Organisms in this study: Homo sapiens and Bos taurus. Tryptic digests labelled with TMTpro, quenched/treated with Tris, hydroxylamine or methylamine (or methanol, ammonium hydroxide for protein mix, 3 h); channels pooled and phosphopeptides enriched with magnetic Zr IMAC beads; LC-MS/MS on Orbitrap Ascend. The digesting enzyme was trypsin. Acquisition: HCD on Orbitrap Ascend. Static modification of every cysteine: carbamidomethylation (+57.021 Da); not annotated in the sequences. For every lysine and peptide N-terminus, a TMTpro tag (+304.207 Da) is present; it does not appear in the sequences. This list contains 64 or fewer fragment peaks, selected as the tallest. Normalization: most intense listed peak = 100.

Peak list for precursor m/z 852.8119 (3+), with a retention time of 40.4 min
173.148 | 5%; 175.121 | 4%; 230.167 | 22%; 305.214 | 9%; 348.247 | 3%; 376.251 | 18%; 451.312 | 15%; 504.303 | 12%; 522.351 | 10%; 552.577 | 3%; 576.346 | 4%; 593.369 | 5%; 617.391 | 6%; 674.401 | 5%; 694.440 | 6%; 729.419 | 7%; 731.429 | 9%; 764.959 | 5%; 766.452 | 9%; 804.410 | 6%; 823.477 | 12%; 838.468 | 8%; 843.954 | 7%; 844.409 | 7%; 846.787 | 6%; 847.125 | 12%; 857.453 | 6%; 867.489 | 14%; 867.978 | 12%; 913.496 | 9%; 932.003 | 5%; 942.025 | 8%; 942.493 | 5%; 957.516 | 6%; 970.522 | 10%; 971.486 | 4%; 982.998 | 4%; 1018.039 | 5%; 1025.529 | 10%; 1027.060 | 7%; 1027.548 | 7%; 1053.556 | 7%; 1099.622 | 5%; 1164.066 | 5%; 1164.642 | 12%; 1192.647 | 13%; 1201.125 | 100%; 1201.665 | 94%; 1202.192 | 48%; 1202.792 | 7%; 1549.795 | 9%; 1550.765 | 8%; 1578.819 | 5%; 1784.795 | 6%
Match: AQLGGPEAAKSDETAAK
Estimated confidence: confident
Modified residues: only the fixed ones; Theoretical neutral mass: 2555.4377 Da; Precursor error: -9.3 ppm; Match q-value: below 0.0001; From protein: Heat shock protein beta-1 (HSPB1, P04792); Protein positions: 189-205; Species: Homo sapiens; Neutral mass: 2555.414 Da; Residues the ladder does not order: P6-E7, S11-D12, T14-A15
Explained peaks:
  376.251 b1+
  451.312 y1+
  867.489 b12++
  504.303 b2+
  823.477 y5+
  847.125 precursor-NH3+++
  970.522 y14++
  522.351 y2+
  1025.529 y7+
  731.429 b5+
  766.452 b10++
  913.496 y12++
  942.025 y13++
  1027.060 y15++
  729.419 y8++
  1053.556 b16++
  957.516 b7+
  694.440 y4+
  617.391 b3+
  1018.039 b15++
  1099.622 b9+
  674.401 b4+
  932.003 b13++
  348.247 a1+